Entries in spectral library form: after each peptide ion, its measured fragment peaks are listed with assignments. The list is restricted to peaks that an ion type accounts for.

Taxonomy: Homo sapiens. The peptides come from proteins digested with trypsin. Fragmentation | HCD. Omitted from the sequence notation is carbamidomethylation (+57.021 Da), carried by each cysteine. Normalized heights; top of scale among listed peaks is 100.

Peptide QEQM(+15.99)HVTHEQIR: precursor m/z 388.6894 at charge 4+
101.07 / 21.8 a1; 102.06 / 16.3 E immonium; 110.07 / 61.0 H immonium
158.09 / 10.2 y1-NH3; 175.12 / 100.0 y1; 240.10 / 10.8 b2-H2O
241.08 / 12.0 b2-NH3; 288.20 / 31.4 y2; 340.52 / 10.7 y8+++
341.69 / 25.6 y5++; 383.20 / 6.0 y6-H2O++; 384.19 / 8.4 parent-H2O++++
392.21 / 21.1 y6++; 416.26 / 27.9 y3; 441.75 / 14.8 y7++
510.27 / 15.9 y8++; 545.30 / 43.7 y4; 682.36 / 10.0 y5
783.41 / 15.4 y6
Certainty: almost certain